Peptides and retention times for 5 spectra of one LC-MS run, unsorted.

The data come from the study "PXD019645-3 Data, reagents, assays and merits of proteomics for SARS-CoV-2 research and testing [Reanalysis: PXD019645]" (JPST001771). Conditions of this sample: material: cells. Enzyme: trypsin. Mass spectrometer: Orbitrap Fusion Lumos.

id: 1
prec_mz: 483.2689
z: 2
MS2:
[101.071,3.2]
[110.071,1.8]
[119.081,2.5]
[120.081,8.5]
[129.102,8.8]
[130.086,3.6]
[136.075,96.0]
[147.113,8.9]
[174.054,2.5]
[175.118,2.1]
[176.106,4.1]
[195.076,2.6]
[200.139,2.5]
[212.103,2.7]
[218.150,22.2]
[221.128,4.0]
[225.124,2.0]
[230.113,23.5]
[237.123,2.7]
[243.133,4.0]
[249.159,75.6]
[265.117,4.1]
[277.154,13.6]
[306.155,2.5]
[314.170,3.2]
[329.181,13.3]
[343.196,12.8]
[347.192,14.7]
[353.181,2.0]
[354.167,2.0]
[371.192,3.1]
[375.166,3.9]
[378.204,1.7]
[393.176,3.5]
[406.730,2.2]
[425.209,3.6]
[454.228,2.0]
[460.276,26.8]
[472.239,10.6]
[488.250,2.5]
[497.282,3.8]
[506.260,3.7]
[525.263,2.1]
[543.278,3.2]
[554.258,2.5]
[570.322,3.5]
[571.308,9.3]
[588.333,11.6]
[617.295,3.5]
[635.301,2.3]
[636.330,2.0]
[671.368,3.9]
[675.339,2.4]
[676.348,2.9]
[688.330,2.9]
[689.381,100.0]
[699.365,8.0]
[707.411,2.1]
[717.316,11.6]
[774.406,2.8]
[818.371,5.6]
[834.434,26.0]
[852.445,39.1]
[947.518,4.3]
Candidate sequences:
1) LYTQLEAK | 99%
Fragment matches: y6 = 689.381, imm. Y = 136.075, a2 = 249.159, y7 = 852.445, y4 = 460.276, y7-H2O = 834.434, int(TQ) = 230.113, y2 = 218.150, y3 = 347.192, b2 = 277.154, y3-H2O = 329.181, int(TQL) = 343.196, y5 = 588.333, int(TQLE) = 472.239, y5-NH3 = 571.308, y1 = 147.113, y1-H2O = 129.102, int(YT) = 265.117, int(LE) = 243.133, y6-H2O = 671.368, int(YTQ-H2O) = 375.166, b4 = 506.260, y1-NH3 = 130.086, y5-H2O = 570.322, int(YTQ) = 393.176, imm. Q = 101.071, int(LEA) = 314.170, int(QLE) = 371.192, int(YT-CO) = 237.123, int(TQ-H2O) = 212.103, y2-H2O = 200.139, b4-H2O = 488.250, int(LE-H2O) = 225.124, int(QLE-H2O) = 353.181, b3 = 378.204
tR = 6.4 min

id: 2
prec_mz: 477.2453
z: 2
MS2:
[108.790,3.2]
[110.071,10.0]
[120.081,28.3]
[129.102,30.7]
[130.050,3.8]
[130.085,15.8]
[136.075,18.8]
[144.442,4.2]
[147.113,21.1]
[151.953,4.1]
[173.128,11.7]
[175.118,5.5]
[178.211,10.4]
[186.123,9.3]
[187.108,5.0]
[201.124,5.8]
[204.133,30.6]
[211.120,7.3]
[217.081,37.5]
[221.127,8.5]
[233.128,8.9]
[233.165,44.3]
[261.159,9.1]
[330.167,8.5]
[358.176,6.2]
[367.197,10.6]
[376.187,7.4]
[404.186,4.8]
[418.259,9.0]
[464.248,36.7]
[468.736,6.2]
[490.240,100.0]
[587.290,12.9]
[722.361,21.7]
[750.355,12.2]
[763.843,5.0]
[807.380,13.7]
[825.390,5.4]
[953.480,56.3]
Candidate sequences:
1) ARFDPYGK | 95%
Fragment matches: b4 = 490.240, prec = 953.480, y4 = 464.248, y1-H2O = 129.102, y2 = 204.133, imm. F = 120.081, a6 = 722.361, y1 = 147.113, imm. Y = 136.075, y1-NH3 = 130.085, b7 = 807.380, b5 = 587.290, b6 = 750.355, y3 = 367.197, y2-H2O = 186.123, b2-NH3 = 211.120, prec-NH3^2 = 468.736, y2-NH3 = 187.108, b7^2 = 404.186
tR = 4.4 min

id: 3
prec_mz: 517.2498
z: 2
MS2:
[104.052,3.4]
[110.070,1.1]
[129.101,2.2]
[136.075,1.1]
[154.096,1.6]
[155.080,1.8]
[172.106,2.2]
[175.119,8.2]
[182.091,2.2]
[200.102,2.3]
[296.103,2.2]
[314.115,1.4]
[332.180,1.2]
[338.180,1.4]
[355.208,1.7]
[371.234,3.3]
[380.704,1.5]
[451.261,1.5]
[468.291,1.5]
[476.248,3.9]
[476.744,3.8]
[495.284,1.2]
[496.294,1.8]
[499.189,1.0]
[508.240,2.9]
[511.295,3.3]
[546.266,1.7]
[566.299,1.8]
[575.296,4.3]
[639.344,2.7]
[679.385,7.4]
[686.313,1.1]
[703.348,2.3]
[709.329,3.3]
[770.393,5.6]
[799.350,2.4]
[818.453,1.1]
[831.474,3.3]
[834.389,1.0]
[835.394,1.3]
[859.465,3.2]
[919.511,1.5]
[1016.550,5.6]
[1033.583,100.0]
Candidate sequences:
1) QAMQGM[Oxidation]PVR | 99%
Fragment matches: y1 = 175.119, y7-CH4SO = 770.393, y5 = 575.296, imm. M = 104.052, y3 = 371.234, y5-CH4SO = 511.295, prec-H2O^2 = 508.240, y6 = 703.348, b2 = 200.102, a2 = 172.106, b2-H2O = 182.091, b3-NH3 = 314.115, y6-NH3 = 686.313, y7 = 834.389, b5-NH3 = 499.189
tR = 3.3 min

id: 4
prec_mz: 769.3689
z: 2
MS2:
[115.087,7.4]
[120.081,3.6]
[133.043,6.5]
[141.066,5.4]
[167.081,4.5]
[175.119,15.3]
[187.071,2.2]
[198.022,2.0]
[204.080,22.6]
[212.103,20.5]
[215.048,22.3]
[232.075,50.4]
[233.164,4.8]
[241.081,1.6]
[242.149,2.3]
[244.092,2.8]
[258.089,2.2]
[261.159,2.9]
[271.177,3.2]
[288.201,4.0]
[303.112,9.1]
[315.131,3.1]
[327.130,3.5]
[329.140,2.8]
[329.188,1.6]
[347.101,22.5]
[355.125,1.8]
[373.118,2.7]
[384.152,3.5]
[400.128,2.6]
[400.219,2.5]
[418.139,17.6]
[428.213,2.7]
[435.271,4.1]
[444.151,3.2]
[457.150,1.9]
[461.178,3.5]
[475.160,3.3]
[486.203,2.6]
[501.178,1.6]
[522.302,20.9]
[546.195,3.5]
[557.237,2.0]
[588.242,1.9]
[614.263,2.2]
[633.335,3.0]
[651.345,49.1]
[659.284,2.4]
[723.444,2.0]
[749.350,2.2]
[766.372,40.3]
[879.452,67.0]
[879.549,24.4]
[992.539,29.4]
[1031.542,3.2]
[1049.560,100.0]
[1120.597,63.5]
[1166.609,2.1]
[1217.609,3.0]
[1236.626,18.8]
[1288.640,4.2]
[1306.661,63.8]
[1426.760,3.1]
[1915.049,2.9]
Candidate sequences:
1) AC[Carbamidomethyl]ADAGLLDESFLR | 99%
Fragment matches: y9 = 1049.560, y7 = 879.452, y12 = 1306.661, y10 = 1120.597, b2 = 232.075, y5 = 651.345, y6 = 766.372, y8 = 992.539, a2 = 204.080, int(C[Carbamidomethyl]AD) = 347.101, y4 = 522.302, b4 = 418.139, y1 = 175.119, b3 = 303.112, imm. C(cam) = 133.043, int(FL-CO) = 233.164, y12-H2O = 1288.640, y3 = 435.271, y2 = 288.201, imm. F = 120.081, b6 = 546.195, y2-NH3 = 271.177, y9-H2O = 1031.542, int(ADAG) = 315.131, y11-H2O = 1217.609, y5-H2O = 633.335, int(FL) = 261.159, int(DAG) = 244.092, b4-H2O = 400.128, b7 = 659.284, int(AGL) = 242.149, int(AD) = 187.071, y6-NH3 = 749.350
tR = 13.3 min

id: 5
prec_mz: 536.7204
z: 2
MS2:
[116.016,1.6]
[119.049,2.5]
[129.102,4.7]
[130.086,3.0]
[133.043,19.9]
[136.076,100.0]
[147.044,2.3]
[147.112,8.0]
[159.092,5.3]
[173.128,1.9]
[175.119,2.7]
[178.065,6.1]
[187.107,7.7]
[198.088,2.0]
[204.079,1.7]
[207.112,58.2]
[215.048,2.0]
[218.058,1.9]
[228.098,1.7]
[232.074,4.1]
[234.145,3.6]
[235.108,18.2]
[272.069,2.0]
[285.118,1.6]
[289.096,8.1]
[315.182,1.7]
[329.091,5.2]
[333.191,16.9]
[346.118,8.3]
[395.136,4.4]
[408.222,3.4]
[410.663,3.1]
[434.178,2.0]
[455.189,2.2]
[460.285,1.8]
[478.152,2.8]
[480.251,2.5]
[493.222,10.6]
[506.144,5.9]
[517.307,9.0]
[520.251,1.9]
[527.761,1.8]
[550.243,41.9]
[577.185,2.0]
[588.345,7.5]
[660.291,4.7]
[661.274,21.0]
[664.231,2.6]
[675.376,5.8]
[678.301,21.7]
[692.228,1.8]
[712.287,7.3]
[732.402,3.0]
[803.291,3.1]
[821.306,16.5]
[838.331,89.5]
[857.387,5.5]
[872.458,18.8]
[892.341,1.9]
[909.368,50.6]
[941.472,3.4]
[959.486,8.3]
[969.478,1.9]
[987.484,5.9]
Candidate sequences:
1) YAC[Carbamidomethyl]QGC[Carbamidomethyl]WK | 99%
Fragment matches: imm. Y = 136.076, y6 = 838.331, a2 = 207.112, y7 = 909.368, y4 = 550.243, y5 = 678.301, y5-NH3 = 661.274, imm. C(cam) = 133.043, b2 = 235.108, y2 = 333.191, y6-NH3 = 821.306, y3 = 493.222, int(C[Carbamidomethyl]QG) = 346.118, int(C[Carbamidomethyl]Q) = 289.096, y1 = 147.112, int(C[Carbamidomethyl]QGC[Carbamidomethyl]) = 506.144, imm. W = 159.092, y1-H2O = 129.102, b3 = 395.136, int(AC[Carbamidomethyl]) = 232.074, y1-NH3 = 130.086, y7^2 = 455.189, int(GC[Carbamidomethyl]) = 218.058, y7-NH3 = 892.341, int(AC[Carbamidomethyl]-CO) = 204.079, y2-H2O = 315.182
tR = 4.7 min